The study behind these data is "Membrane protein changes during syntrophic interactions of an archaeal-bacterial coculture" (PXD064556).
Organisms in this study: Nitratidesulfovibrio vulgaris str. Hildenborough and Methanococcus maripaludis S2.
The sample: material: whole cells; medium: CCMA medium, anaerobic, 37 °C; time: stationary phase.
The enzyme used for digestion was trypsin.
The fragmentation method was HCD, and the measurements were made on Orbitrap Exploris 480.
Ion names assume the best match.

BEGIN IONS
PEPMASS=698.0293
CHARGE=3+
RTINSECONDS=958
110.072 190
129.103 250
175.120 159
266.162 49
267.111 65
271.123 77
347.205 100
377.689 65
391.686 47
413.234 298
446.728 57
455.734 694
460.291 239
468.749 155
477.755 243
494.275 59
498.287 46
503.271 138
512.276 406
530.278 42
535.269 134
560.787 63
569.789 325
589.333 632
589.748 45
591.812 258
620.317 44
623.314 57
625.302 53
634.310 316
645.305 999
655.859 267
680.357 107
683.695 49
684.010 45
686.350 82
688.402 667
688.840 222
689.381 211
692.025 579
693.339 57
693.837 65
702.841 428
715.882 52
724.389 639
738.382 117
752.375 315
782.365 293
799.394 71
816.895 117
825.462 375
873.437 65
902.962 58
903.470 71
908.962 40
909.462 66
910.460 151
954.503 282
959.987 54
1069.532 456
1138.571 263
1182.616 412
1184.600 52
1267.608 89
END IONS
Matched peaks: y1 at 175.120; y3 at 347.205; y4 at 460.291; y5 at 589.333; y6 at 688.402; y7 at 825.462; y7++ at 413.234; y8 at 954.503; y8++ at 477.755; y9 at 1069.532; y9++ at 535.269; y10 at 1182.616; y10++ at 591.812; y11++ at 655.859; y12++ at 724.389; y15++ at 902.962; b4 at 530.278; b5 at 645.305; b6 at 782.365; b6++ at 391.686; b7 at 910.460; b7++ at 455.734; b8++ at 512.276; b9 at 1138.571; b9++ at 569.789; b10 at 1267.608; b10++ at 634.310; b11++ at 702.841; b12++ at 752.375; b13++ at 816.895; b14++ at 873.437; b15++ at 908.962; y8-H2O++ at 468.749; y12-NH3++ at 715.882; b2-NH3 at 271.123; b7-H2O++ at 446.728; b8-H2O++ at 503.271; b9-H2O++ at 560.787; b10-H2O++ at 625.302; b11-H2O++ at 693.837; parent-H2O+++ at 692.025; int(HK) at 266.162; int(EH) at 267.111; int(LDHK) at 494.275; imm H at 110.072; y15++ isotope at 903.470; b15++ isotope at 909.462
ID: MRELDHKLDEHVELATR, near certain, 99%
Modifications: none; Molecular formula: C88H146N28O29S; Theoretical neutral mass: 2091.0531 Da; Error: +6.2 ppm; Intensity explained: 88%; Bond coverage: 14 of 16; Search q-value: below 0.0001; Neutral mass: 2091.066 Da; Order taken from the database: M1-R2, E3-L4